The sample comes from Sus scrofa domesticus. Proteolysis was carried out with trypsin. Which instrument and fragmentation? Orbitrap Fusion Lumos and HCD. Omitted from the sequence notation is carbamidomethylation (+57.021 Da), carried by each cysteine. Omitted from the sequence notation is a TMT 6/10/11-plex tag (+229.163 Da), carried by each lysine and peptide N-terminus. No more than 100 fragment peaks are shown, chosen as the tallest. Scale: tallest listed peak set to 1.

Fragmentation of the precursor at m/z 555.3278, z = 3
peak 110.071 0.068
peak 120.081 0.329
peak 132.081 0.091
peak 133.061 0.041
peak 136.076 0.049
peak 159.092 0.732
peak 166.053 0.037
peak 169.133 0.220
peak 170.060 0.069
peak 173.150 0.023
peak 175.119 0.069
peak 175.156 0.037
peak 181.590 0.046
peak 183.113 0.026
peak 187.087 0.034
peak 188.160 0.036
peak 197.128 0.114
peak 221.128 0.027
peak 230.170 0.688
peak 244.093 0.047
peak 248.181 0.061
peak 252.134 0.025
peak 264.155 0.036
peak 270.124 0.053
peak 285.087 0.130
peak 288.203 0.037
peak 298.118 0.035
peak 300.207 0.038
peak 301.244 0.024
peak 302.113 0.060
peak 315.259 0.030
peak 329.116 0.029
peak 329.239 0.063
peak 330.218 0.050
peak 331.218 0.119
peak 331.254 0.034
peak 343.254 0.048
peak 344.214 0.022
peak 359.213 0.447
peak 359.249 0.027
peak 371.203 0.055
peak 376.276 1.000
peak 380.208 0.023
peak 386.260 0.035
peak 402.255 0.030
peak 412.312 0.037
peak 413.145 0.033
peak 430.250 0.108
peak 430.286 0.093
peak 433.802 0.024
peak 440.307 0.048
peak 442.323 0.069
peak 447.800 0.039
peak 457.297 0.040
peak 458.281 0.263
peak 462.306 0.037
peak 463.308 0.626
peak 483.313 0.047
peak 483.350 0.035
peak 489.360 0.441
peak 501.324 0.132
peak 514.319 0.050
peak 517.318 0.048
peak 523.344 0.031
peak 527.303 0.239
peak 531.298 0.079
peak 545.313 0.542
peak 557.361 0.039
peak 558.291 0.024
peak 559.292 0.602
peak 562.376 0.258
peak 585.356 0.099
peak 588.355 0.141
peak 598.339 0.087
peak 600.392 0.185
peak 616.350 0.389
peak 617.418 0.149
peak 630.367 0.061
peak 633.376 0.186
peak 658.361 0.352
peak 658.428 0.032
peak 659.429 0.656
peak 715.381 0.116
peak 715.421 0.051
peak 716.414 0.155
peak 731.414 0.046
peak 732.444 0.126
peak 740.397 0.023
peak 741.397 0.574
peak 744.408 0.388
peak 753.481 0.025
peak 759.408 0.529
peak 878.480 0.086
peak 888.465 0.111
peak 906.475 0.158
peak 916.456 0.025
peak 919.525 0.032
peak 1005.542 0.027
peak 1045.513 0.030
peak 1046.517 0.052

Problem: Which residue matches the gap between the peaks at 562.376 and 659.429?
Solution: Between the peaks lies a gap of 97.053, matching proline (P), for which the residue mass is 97.053.

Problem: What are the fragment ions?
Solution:
376.28  y1 +K
463.31  y2 +S
562.38  y3 +V
659.43  y4 +P
330.22  y4 2+
359.21  b1 +E
430.25  b2 +A
559.29  b3 +E
658.36  b4 +V
759.41  b5 +T
906.48  b6 +F
1005.54  b7 +V
359.25  y1-NH3
741.40  b5-H2O
888.47  b6-H2O
331.22  a1
402.26  a2
531.30  a3
630.37  a4
731.41  a5
878.48  a6
169.13  internal-VP-CO
197.13  internal-VP
120.08  imm(F)
230.17  whole tag

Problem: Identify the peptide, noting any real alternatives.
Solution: EAEVTFVPVSK (0.99)